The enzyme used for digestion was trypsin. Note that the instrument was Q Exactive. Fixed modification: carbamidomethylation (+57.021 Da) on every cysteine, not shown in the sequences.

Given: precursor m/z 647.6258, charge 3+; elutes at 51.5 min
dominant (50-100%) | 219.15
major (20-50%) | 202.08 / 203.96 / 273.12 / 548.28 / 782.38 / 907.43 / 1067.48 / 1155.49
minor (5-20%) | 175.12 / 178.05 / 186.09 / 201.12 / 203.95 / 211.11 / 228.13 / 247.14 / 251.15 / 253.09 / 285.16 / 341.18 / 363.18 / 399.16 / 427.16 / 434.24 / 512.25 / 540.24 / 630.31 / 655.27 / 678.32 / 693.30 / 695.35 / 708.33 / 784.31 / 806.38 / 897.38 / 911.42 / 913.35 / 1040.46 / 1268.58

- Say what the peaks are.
  - y1, 175.12
- y4, 434.24
- y5, 548.28
- y6, 695.35
- y7, 782.38
- y8, 911.42
- y9, 1040.46
- y10, 1155.49
- y11, 1268.58
- b2, 247.14
- y6-NH3, 678.32
- a2, 219.15
- int NS, 202.08
- int HL, 251.15
- int DH, 253.09
- int SSDH, 427.16

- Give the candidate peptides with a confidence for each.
  1. FVSSDHLDEESFNSTAR - 0.99

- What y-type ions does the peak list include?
  y1, y4, y5, y6, y7, y8, y9, y10 and y11.